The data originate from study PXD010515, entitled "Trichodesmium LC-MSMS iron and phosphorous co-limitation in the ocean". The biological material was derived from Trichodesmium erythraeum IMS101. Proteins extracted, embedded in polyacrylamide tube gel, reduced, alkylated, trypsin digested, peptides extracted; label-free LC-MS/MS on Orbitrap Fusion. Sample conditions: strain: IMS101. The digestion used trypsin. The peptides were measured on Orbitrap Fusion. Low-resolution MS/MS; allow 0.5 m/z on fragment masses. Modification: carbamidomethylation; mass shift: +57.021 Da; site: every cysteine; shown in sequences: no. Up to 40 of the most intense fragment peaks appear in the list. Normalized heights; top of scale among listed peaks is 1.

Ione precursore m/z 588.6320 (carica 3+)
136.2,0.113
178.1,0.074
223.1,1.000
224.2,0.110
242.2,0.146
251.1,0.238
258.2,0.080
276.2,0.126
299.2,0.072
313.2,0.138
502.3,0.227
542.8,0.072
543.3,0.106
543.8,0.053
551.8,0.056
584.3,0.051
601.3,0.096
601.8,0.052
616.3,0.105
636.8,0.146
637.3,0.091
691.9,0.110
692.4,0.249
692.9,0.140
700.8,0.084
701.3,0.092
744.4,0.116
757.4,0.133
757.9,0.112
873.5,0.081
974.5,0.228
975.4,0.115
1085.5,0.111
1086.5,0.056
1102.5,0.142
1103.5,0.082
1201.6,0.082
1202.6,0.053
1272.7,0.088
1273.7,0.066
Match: SYLQAVQTEKNPEEK
Certainty: 99%
Alternatives: none found
PTMs: none; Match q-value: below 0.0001; Source protein: Photosystem I reaction center subunit III (Tery_1634, Q115B4); Protein's organism: Trichodesmium erythraeum
Peaks accounted for: 136.2 -> immonium Y | 223.1 -> a2 | 251.1 -> b2 | 258.2 -> y2-H2O | 276.2 -> y2 | 502.3 -> y4 | 542.8 -> y9-H2O^2 | 551.8 -> y9^2 | 601.3 -> y10^2 | 616.3 -> y5 | 636.8 -> y11^2 | 691.9 -> y12-H2O^2 | 701.3 -> y12^2 | 744.4 -> y6 | 757.4 -> y13^2 | 873.5 -> y7 | 974.5 -> y8 | 975.4 -> y8+i | 1102.5 -> y9 | 1103.5 -> y9+i | 1201.6 -> y10 | 1202.6 -> y10+i | 1272.7 -> y11 | 1273.7 -> y11+i